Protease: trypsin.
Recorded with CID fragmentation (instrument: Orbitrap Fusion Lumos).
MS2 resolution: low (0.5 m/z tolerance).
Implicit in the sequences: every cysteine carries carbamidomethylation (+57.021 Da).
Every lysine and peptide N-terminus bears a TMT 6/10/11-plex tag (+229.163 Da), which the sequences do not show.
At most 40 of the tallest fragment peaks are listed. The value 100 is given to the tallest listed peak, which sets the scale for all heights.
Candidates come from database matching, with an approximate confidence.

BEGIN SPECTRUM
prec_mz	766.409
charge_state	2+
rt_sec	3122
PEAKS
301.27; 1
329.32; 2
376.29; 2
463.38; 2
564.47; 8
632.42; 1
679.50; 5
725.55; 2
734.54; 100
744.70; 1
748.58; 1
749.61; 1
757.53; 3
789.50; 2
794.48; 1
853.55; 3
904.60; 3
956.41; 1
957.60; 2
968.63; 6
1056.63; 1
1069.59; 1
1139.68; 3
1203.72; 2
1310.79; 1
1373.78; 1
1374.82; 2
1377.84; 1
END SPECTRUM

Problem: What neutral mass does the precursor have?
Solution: 1530.803 Da. Working: subtract the proton mass 1.00728 from the m/z, then multiply by 2.

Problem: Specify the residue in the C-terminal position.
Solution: Lysine (K).

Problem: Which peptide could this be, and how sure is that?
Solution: VM[Oxidation]VYDDTSK, probability 0.99

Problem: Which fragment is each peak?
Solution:
mz,ion
463.38,y2
564.47,y3
679.50,y4
957.60,y6
329.32,b1
853.55,b5
968.63,b6
1069.59,b7
1139.68,b8-NH3
757.53,prec-H2O(2+)

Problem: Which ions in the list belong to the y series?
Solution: y2, y3, y4 and y6.